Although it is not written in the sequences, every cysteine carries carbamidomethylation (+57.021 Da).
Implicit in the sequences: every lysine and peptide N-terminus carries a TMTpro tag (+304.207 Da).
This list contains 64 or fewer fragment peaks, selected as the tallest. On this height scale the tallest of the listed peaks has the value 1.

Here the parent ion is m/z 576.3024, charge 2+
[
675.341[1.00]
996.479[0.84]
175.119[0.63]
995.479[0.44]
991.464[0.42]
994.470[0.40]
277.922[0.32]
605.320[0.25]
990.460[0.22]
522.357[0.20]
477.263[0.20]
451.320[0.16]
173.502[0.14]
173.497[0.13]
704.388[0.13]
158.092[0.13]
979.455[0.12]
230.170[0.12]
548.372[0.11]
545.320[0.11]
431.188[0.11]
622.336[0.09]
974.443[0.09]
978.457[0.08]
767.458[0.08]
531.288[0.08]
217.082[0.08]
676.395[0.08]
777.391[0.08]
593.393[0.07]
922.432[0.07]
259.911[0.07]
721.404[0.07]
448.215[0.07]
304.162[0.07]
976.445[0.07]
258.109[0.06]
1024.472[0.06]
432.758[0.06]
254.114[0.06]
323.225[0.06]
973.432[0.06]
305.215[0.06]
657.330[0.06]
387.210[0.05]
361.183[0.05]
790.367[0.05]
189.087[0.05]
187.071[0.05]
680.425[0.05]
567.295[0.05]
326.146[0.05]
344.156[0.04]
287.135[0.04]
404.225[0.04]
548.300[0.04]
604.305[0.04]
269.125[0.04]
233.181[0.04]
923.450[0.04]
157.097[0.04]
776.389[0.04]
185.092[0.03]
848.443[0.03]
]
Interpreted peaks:
- y1 +R, 175.119
- y2 +E, 304.162
- y3 +G, 361.183
- y4 +S, 448.215
- y6 +GV, 604.305
- y7 +A, 675.341
- y8 +D, 790.367
- b2 +GD, 477.263
- b3 +A, 548.300
- b4 +G, 605.320
- b5 +V, 704.388
- b7 +SG, 848.443
- y1-NH3, 158.092
- y2-NH3, 287.135
- y3-NH3, 344.156
- y4-NH3, 431.188
- y7-H2O, 657.330
- a5, 676.395
- precursor-H2O++, 567.295
- cleaved tag, 305.215
Ranked matches:
  GDAGVSGER	99%
Chemical formula: C40[13C]7H79N13[15N]2O18
Monoisotopic mass: 1150.5903 Da
Intensity explained: 36%
Cleavages seen: 8 of 8
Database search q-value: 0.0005
Source protein: Collagen type IV alpha 2 chain (Col4a2, F1M6Q3)
Residues: 885-893
Precursor neutral mass: 1150.590 Da
Residues whose order the peaks leave open: none

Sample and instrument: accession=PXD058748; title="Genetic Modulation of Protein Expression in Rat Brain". Origin (species): Rattus norvegicus. The sample: material: whole brain. The protease used was trypsin. Instrument used: Orbitrap Fusion. Fragmentation used: HCD.